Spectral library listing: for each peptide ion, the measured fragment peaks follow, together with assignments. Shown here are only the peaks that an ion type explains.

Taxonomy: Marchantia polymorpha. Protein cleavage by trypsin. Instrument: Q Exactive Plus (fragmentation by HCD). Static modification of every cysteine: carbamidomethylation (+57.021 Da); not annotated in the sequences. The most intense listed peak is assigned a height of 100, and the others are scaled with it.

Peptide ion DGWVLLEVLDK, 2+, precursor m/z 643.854
129.101	4	y1-H2O
130.085	2	y1-NH3
145.060	2	a2
147.112	5	y1
159.091	100	immonium W
173.055	3	b2
185.164	2	int VL-CO
199.180	2	int LL-CO
201.121	2	int EV-CO
213.158	3	int VL
227.174	3	int LL
229.117	3	int EV
243.132	4	int LE
244.107	4	int GW
244.128	1	y2-H2O
258.159	6	int WV-CO
262.138	10	y2
286.152	3	int WV
326.244	1	int VLL
328.185	2	int VLD
331.137	4	a3
341.120	10	b3-H2O
342.200	5	int LEV
343.173	2	int GWV
356.216	5	int LLE
359.132	47	b3
375.222	14	y3
430.204	1	a4
440.190	2	b4-H2O
455.283	9	int VLLE
457.228	2	int EVLD
458.199	12	b4
474.290	12	y4
543.287	3	a5
549.311	1	y9-NH3 2+
553.274	1	b5-H2O
571.285	2	b5
585.325	3	y5-H2O
603.333	13	y5
716.415	28	y6
813.407	1	b7
829.498	53	y7
928.564	40	y8
1114.636	1	y9
Match probability: 0.99

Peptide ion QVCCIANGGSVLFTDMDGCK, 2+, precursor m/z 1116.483
101.071	6	a1
129.102	6	y1-H2O
130.086	5	y1-NH3
133.042	38	immonium C(cam)
147.112	14	y1
200.139	50	a2
210.123	12	b2-H2O
211.107	7	b2-NH3
228.133	30	b2
246.126	15	int CI-CO
274.120	6	int CI
293.073	5	int CC-CO
307.142	13	y2
321.067	35	int CC
345.159	6	int CIA
364.163	66	y3
370.153	15	b3-H2O
371.136	58	b3-NH3
388.163	65	b3
420.136	9	int VCC
434.151	34	int CCI
479.190	33	y4
505.186	17	int CCIA
530.183	15	b4-H2O
531.167	38	b4-NH3
548.193	26	b4
610.229	53	y5
633.281	11	a5
643.266	11	b5-H2O
644.252	28	b5-NH3
661.278	19	b5
714.305	10	b6-H2O
715.288	24	b6-NH3
725.255	47	y6
732.313	17	b6
808.289	7	y7-H2O
826.303	88	y7
828.340	7	b7-H2O
829.329	8	b7-NH3
846.353	6	b7
886.353	23	b8-NH3
943.373	6	b9-NH3
955.358	7	y8-H2O
973.371	100	y8
994.402	7	y18-NH3 2+
1029.421	5	b10-H2O
1030.417	5	b10-H2O 13C
1068.444	6	y9-H2O
1086.455	87	y9
1107.472	58	precursor-H2O 2+
1128.486	9	b11-H2O
1185.522	29	y10
1241.568	7	b12-H2O
1272.554	22	y11
1329.576	35	y12
1386.597	78	y13
1483.614	12	y14-NH3
1500.640	67	y14
1553.665	5	y15-H2O
1554.657	16	y15-NH3
1571.677	89	y15
1684.764	15	y16
1844.783	10	y17
2004.829	7	y18
Match probability: 0.99

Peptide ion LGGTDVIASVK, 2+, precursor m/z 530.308
129.103	9	y1-H2O
130.086	7	y1-NH3
131.081	5	int GT-CO
143.118	19	a2
147.113	17	y1
159.076	6	int GT
159.113	8	int SV-CO
171.113	40	b2
187.108	7	int SV
213.160	4	int VI
228.134	19	b3
246.181	7	y2
311.170	6	b4-H2O
333.212	14	y3
404.250	25	y4
426.197	6	b5-H2O
436.248	11	y9-H2O 2+
444.207	4	b5
464.759	10	y10-H2O 2+
517.334	25	y5
521.302	6	precursor-H2O 2+
543.278	7	b6
616.401	19	y6
731.430	30	y7
832.478	12	y8
871.480	4	y9-H2O
889.497	40	y9
928.511	14	y10-H2O
946.519	100	y10
Match probability: 0.99